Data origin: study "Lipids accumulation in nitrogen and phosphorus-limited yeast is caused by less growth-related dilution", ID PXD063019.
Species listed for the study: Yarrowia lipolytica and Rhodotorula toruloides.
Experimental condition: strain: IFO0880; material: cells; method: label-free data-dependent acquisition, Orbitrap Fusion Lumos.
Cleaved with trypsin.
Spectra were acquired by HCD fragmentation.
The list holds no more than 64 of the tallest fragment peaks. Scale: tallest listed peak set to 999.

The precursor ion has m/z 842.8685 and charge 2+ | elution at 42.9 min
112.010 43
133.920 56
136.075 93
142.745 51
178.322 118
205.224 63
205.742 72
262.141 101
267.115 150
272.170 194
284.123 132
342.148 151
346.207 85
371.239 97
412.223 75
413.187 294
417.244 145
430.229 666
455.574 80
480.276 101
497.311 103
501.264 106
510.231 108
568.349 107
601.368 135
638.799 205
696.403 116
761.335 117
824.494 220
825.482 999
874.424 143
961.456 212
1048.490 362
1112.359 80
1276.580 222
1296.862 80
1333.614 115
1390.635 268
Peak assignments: 272.170 (y2 +PR); 371.239 (y3 +V); 874.424 (y8); 961.456 (y9 +S); 1048.490 (y10 +S); 1276.580 (y12 +PM); 638.799 (y12++); 1333.614 (y13 +G); 1390.635 (y14 +G); 761.335 (y15++ +M); 267.115 (a2); 136.075 (imm Y)
Putative IDs:
1. YMGGPMSSSSEAEVPR (prob. 99%)
Monoisotopic mass: 1683.7233 Da
Precursor error: -0.5 ppm
Share of listed intensity explained: 34%
Backbone bonds with an ion: 9 of 15
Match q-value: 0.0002
Neutral mass: 1683.722 Da
Order taken from the database: P5-M6, S9-E13, P15-R16